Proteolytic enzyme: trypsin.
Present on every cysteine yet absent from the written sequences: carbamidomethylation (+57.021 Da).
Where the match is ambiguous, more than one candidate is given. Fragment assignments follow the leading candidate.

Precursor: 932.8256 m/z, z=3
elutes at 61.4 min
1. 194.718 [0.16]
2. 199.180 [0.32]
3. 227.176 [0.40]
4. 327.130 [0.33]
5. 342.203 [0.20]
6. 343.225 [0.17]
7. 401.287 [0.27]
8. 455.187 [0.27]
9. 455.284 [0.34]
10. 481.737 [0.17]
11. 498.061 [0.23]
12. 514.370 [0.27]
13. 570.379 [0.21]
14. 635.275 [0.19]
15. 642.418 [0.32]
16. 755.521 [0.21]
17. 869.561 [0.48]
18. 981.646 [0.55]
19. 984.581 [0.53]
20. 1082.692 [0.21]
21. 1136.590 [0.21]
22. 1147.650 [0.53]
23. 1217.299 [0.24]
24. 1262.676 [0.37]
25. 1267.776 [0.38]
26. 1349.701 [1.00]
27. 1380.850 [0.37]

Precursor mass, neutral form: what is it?
From (m/z − 1.00728) × 3 we get 2795.455 Da.

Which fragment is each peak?
y3 +LLR (401.287); y4 +L (514.370); y5 +Q (642.418); y6 +I (755.521); y7 +N (869.561); y8 +D (984.581); y9 +Y (1147.650); y10 +D (1262.676); y11 +S (1349.701); b2 +LL (227.176); b4 +LD (455.284); b10 (1136.590); a2 (199.180); internal PND (327.130); internal LLD (342.203); internal PNDQ (455.187)

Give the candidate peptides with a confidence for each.
LLLDLNPNDQPTLSDYDNIQLLLR (very likely)

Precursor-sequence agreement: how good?
Theoretical m/z 932.8308; mass error -5.6 ppm.

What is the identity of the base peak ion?
The ion at m/z 1349.701 is y11, corresponding to the last 11 residues (SDYDNIQLLLR), charge 1+.

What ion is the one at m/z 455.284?
It is b4 at m/z 455.284: the first 4 residues (LLLD), charge 1+.

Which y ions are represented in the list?
y3, y4, y5, y6, y7, y8, y9, y10 and y11.